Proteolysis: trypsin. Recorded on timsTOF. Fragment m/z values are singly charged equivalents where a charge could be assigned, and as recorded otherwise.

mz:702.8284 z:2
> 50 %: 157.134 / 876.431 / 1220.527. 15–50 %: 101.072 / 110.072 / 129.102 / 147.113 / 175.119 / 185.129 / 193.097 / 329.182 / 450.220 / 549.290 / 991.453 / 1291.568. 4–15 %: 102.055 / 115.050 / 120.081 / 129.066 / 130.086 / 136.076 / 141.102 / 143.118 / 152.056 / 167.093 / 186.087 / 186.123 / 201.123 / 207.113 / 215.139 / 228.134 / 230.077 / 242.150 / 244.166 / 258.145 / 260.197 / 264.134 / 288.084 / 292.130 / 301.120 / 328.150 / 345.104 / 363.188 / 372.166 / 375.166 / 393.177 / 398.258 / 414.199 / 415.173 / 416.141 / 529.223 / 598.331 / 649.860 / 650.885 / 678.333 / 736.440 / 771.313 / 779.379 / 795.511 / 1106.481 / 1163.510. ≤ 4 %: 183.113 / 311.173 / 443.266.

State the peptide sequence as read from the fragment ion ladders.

The neutral mass calculated from the precursor m/z 702.8284 and charge 2+ is 1403.642 Da.

Reading from the C-terminal end, the y series starts at water plus a proton (19.018):
y1 147.113: +128.095 = K
y3 363.188: +216.075 = a gap, perhaps D + T, or E + S
y4 450.220: +87.032 = S
y5 549.290: +99.070 = V
y6 678.333: +129.043 = E
y7 779.379: +101.046 = T
y8 876.431: +97.052 = P
y9 991.453: +115.022 = D
y10 1106.481: +115.028 = D
y11 1163.510: +57.029 = G
y12 1220.527: +57.017 = G
y13 1291.568: +71.041 = A
From the last y ion to the whole peptide (MH+): 113.08 = L/I

From a start of one proton (1.007), the b ions read from the N-terminal end:
b2 185.129: +184.122 = a gap, perhaps A + L/I
b3 242.150: +57.021 = G
b5 414.199: +172.049 = a gap, perhaps D + G
b6 529.223: +115.024 = D

The steps fix LAGGDDPTEVS<gap 216.075>K, where a mass stands for residues that they leave open. L stands for leucine or isoleucine, which have the same mass.

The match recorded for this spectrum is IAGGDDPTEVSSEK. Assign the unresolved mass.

216.075 Da is SE, whose residues add up to 216.075.
The peptide's calculated mass is 1403.642 Da.

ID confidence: 99%
Peak assignments:
- 876.431: y8
- 157.134: a2
- 1220.527: y12
- 185.129: b2
- 1291.568: y13
- 129.102: y1-18
- 450.220: y4
- 147.113: y1
- 991.453: y9
- 101.072: internal-AG-28
- 549.290: y5
- 345.104: internal-GGDD
- 1163.510: y11
- 242.150: b3
- 230.077: internal-GGD
- 130.086: y1-17
- 779.379: y7
- 678.333: y6
- 1106.481: y10
- 529.223: b6
- 363.188: y3
- 288.084: internal-GDD
- 129.066: internal-AG
- 414.199: b5
- 102.055: imm E
- 258.145: y2-18
- 186.087: internal-AGG
- 115.050: internal-GG
- 328.150: internal-PTE